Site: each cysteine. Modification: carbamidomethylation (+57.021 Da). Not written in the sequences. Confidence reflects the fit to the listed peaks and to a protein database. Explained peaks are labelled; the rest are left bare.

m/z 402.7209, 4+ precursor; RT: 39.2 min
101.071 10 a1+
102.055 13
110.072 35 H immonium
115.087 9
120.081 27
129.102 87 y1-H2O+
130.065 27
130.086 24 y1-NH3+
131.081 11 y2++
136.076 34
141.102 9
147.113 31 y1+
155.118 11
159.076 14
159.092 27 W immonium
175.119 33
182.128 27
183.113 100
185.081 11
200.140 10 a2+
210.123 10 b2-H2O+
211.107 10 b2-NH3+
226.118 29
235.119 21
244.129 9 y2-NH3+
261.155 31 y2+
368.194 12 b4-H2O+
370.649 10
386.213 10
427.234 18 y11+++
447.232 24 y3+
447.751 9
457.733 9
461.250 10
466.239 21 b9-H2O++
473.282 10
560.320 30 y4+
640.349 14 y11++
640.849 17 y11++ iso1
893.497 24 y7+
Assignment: QVTGSNKPHVLWNK
How sure: 90%
PTMs: none; Calculated mass: 1606.8580 Da; Matched intensity: 52%; Observed mass: 1606.854 Da; Residues whose order the peaks leave open: Q1-T3, G4-K7, P8-V10

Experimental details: The sample was obtained from Aedes aegypti aegypti. The protease used was trypsin. Source instrument: Q Exactive Plus.